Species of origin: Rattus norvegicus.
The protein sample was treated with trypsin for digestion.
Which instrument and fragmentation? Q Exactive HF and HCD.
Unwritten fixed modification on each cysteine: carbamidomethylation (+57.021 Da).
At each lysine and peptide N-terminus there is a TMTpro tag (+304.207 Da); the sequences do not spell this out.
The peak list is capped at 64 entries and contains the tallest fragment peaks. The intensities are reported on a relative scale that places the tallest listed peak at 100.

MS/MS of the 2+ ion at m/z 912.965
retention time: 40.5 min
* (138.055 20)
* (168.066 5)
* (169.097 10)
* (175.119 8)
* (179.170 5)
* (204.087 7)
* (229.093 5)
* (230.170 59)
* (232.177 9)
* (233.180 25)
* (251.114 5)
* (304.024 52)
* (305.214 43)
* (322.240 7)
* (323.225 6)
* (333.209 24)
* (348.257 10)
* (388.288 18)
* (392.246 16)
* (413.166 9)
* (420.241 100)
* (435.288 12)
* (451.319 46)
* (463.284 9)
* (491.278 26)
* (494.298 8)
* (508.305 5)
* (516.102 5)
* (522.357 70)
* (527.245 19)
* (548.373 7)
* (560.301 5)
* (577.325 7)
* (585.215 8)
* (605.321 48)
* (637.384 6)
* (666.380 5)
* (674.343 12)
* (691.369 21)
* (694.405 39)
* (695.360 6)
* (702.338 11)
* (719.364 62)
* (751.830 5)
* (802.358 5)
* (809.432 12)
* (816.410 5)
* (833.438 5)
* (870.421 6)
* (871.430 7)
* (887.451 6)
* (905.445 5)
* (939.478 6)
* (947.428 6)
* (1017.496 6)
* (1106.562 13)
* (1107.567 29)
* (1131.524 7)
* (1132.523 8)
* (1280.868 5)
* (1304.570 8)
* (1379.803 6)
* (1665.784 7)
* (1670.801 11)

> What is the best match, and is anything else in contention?
DANNPAEDGDAK, very strong, 99%

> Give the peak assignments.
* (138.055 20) unknown
* (168.066 5) unknown
* (169.097 10) internal PA
* (175.119 8) unknown
* (179.170 5) unknown
* (204.087 7) unknown
* (229.093 5) internal NN
* (230.170 59) unknown
* (232.177 9) unknown
* (233.180 25) unknown
* (251.114 5) unknown
* (304.024 52) unknown
* (305.214 43) cleaved tag
* (322.240 7) unknown
* (323.225 6) unknown
* (333.209 24) unknown
* (348.257 10) unknown
* (388.288 18) unknown
* (392.246 16) a1
* (413.166 9) internal PAED
* (420.241 100) b1
* (435.288 12) unknown
* (451.319 46) y1
* (463.284 9) a2
* (491.278 26) b2
* (494.298 8) unknown
* (508.305 5) unknown
* (516.102 5) unknown
* (522.357 70) y2
* (527.245 19) unknown
* (548.373 7) unknown
* (560.301 5) unknown
* (577.325 7) a3
* (585.215 8) internal PAEDGD
* (605.321 48) b3
* (637.384 6) y3
* (666.380 5) unknown
* (674.343 12) unknown
* (691.369 21) a4
* (694.405 39) y4
* (695.360 6) unknown
* (702.338 11) b4-NH3
* (719.364 62) b4
* (751.830 5) unknown
* (802.358 5) unknown
* (809.432 12) y5
* (816.410 5) b5
* (833.438 5) unknown
* (870.421 6) b6-NH3
* (871.430 7) unknown
* (887.451 6) b6
* (905.445 5) unknown
* (939.478 6) unknown
* (947.428 6) unknown
* (1017.496 6) unknown
* (1106.562 13) y8
* (1107.567 29) unknown
* (1131.524 7) b8
* (1132.523 8) b8 isotope
* (1280.868 5) unknown
* (1304.570 8) unknown
* (1379.803 6) unknown
* (1665.784 7) unknown
* (1670.801 11) unknown

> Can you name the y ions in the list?
y1, y2, y3, y4, y5 and y8.

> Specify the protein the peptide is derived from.
Non-histone chromosomal protein HMG-17 (Hmgn2, P18437), residues 65 to 76.

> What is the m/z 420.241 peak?
m/z: 420.241 | Ion: b1 | Description: the first residue (D), charge 1+

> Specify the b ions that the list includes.
b1, b2, b3, b4, b5, b6 and b8.